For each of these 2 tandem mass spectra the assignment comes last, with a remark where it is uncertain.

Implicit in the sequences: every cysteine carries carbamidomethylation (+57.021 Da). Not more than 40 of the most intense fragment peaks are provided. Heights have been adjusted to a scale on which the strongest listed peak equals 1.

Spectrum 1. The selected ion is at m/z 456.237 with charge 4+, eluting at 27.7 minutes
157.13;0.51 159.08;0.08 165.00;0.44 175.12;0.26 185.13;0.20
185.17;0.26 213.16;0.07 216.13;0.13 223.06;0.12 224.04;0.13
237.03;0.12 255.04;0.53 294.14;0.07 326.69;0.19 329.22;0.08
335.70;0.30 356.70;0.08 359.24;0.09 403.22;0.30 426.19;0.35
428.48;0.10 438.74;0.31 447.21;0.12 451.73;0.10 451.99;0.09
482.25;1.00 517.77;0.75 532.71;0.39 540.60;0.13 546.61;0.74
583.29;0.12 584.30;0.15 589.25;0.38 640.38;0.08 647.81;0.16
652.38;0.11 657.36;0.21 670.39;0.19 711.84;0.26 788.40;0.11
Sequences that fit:
1. ALSKQEMASASSSQR[+28.0313]GR (75%)
2. something else (25%)
Marked peaks: 482.25: y9++, 517.77: y10++, 546.61: y15+++, 157.13: a2, 438.74: y8++, 403.22: y7++, 711.84: y13++, 175.12: y1, 657.36: b6, 185.13: b2, 647.81: y12++, 584.30: y16+++, 216.13: int SK, 583.29: y11++, 788.40: b7, 451.73: parent-H2O++++, 451.99: parent-H2O++++ 13C, 329.22: int LSK, 159.08: int AS

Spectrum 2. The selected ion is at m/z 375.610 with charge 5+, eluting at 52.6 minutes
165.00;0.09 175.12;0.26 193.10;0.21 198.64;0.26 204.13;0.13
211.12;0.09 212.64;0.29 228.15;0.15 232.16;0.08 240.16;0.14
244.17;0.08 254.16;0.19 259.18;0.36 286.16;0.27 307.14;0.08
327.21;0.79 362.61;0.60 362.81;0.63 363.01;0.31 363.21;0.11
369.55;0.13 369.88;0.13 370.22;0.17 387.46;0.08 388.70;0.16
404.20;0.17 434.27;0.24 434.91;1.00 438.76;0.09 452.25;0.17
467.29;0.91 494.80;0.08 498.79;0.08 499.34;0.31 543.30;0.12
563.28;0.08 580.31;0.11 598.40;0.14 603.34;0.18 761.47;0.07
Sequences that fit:
1. ARVPM[+15.9949]PSNKDYVVRPK picked at isotope +1 (99%)
Modifications: oxidation on M5; Bond coverage: 9 of 15
Marked peaks: 434.91: y11+++, 327.21: b3, 362.81: parent-CH4SO^5 13C, 362.61: parent-CH4SO^5, 499.34: y4, 363.01: parent-CH4SO^5 13C2, 212.64: b4++, 286.16: b5++, 603.34: y10++, 228.15: b2, 598.40: y5, 363.21: parent-CH4SO^5 13C3, 211.12: b2-NH3, 244.17: y2, 761.47: y6

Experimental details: The material is from Homo sapiens. Isolated nuclei cross-linked with 4 mM Azide-A-DSBSO, lysed in urea, digested with LysC/trypsin, DBCO-bead enrichment, SEC then high-pH fractionation; nano-LC C18 3 h gradients on Orbitrap Exploris 480 with FAIMS, stepped HCD. Experimental condition: run type: fraction series; strain: HEK293; material: isolated nuclei; treatment: cross-linked with Azide-A-DSBSO; dose: 4 mM; extract: DBCO-enriched cross-linked peptides. Enzyme: trypsin. Instrument: Orbitrap Exploris 480 (fragmentation by HCD).